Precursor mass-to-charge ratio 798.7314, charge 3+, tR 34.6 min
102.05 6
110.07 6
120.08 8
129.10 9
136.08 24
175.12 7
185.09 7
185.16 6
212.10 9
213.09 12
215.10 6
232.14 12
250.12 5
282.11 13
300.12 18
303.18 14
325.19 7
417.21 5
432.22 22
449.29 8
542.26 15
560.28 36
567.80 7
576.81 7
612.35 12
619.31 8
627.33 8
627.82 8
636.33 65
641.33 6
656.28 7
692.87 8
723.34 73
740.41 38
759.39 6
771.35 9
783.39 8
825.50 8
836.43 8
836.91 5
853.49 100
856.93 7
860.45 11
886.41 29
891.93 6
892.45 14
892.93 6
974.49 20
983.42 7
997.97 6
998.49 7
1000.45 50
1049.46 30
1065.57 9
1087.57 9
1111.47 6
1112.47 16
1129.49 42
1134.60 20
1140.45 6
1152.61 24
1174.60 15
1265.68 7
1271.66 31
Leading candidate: LVVHYQIPDSIENYYQEAGR (very high)
Mods: none
Molecular formula: C108H160N28O34
Precursor mass error: +3.0 ppm
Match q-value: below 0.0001
From protein: ATP-dependent DNA helicase RecQ (Celly_3178, F0REI0)
Residues whose order the peaks leave open: L1-H4, P8-D9
Interpreted peaks: 102.05 [Imm-E], 110.07 [Imm-H], 136.08 [Imm-Y], 175.12 [y1], 185.09 [int PD-CO], 185.16 [a2], 213.09 [int PD], 232.14 [y2], 282.11 [int PDS-H2O], 300.12 [int PDS], 303.18 [y3], 432.22 [y4], 449.29 [b4], 560.28 [y5], 567.80 [b10-H2O++], 576.81 [b10++], 612.35 [b5], 723.34 [y6], 740.41 [b6], 771.35 [y13++], 825.50 [a7], 836.43 [b14++], 853.49 [b7], 886.41 [y7], 891.93 [y15++], 983.42 [y8-NH3], 1000.45 [y8], 1065.57 [b9], 1111.47 [y9-H2O], 1112.47 [y9-NH3], 1129.49 [y9], 1134.60 [b10-H2O], 1152.61 [b10], 1265.68 [b11]

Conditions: Organisms in this study: Cellulophaga lytica and Pseudosulfitobacter pseudonitzschiae. Recorded for this sample: material: cells from agar colonies; medium: RMAR agar (1.2% agar). The protein sample was treated with trypsin for digestion. How were the spectra acquired? On Orbitrap Exploris 480, using HCD.